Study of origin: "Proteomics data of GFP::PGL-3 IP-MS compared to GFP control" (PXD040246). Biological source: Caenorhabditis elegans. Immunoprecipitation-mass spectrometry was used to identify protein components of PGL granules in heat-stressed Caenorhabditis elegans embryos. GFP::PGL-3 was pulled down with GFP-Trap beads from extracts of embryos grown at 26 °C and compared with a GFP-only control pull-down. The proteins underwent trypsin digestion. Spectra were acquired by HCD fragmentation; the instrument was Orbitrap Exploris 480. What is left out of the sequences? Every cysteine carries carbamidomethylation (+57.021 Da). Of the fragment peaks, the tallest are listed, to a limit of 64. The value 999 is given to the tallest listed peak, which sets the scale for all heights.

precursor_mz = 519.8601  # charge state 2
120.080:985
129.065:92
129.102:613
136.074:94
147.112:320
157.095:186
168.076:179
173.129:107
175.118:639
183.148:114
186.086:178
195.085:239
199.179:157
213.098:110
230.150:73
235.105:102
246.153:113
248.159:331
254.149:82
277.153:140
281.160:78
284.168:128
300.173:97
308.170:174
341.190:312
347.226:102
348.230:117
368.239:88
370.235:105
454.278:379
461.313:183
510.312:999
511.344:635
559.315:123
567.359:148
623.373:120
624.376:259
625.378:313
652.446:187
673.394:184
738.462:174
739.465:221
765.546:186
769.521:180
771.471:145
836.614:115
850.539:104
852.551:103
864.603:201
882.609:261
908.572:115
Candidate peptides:
  RILGLVLVR [0.98]
Chemical formula: C48H91N15O10
Explained intensity: 20%
Protein match: Probable small nuclear ribonucleoprotein-associated protein B (snr-2, P91918)
Location: 65-73
Species: Caenorhabditis elegans
Neutral mass: 1037.706 Da
Interpreted peaks: [(175.118, "y1"), (511.344, "precursor-NH3^2"), (652.446, "b6"), (765.546, "b7"), (769.521, "y7"), (864.603, "b8"), (882.609, "y8")]